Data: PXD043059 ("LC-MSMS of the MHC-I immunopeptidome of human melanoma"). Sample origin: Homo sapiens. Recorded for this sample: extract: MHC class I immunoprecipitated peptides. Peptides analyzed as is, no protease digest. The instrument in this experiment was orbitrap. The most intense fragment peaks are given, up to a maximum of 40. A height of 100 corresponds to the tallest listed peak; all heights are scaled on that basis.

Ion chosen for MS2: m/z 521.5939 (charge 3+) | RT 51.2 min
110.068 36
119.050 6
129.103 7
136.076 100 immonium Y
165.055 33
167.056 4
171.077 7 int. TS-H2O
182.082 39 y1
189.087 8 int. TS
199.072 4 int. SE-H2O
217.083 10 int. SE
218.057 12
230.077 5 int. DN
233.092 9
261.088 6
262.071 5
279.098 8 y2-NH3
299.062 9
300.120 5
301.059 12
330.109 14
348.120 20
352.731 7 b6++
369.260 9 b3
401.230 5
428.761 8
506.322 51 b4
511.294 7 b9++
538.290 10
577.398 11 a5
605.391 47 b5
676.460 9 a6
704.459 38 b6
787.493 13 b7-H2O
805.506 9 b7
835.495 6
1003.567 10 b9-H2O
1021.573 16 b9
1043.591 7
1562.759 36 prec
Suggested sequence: RVIHVVTSEMDNY
Certainty: 99%
Precursor error: +2.6 ppm
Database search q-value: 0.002
Protein: Catenin alpha-1 (CTNNA1, P35221)
Observed mass: 1561.760 Da